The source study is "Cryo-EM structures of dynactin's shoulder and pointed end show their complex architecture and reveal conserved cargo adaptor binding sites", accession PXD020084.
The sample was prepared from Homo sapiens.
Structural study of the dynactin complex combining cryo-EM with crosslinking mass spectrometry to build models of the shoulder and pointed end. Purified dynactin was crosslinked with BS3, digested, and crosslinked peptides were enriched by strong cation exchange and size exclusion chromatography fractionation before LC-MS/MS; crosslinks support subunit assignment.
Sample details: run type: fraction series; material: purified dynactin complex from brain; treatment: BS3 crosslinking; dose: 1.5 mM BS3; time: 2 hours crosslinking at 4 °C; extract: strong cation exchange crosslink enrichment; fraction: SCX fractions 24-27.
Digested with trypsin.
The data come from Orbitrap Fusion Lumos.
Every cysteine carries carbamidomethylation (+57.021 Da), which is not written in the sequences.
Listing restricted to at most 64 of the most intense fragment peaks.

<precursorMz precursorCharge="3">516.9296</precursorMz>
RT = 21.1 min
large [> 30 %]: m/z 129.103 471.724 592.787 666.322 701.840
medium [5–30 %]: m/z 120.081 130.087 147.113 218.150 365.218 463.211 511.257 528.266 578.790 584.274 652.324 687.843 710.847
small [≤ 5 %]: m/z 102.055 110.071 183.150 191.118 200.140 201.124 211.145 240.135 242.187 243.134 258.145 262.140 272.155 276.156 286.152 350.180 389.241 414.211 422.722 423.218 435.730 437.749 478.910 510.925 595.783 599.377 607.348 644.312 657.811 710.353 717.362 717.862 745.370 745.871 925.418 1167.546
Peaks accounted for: b9 2+ (592.787) | b7 2+ (471.724) | b10 2+ (666.322) | y1-H2O (129.103) | b11 2+ (701.840) | y1 (147.113) | y11-H2O 2+ (687.843) | y1-NH3 (130.087) | b8 2+ (528.266) | immonium F (120.081) | y2 (218.150) | parent-NH3 3+ (511.257) | y3 (365.218) | b9-NH3 2+ (584.274) | b7-NH3 2+ (463.211) | y5 (607.348) | b2 (286.152) | b10-NH3 2+ (657.811) | y2-H2O (200.140) | parent-H2O 3+ (510.925) | b7-NH3 (925.418) | b6 2+ (414.211) | immonium E (102.055) | b5 2+ (350.180) | y2-NH3 (201.124) | b9-NH3 (1167.546) | internal LE (243.134)
Likeliest peptide: REREQQDLEFAK
How sure: 99%
Mods: none
Chemical formula: C65H105N21O23
Share of listed intensity explained: 80%
Backbone bonds with an ion: 8 of 11
Protein match: 26S proteasome non-ATPase regulatory subunit 3 (PSMD3, O43242)
Residues: 512-523
Organism: Homo sapiens
Observed mass: 1547.767 Da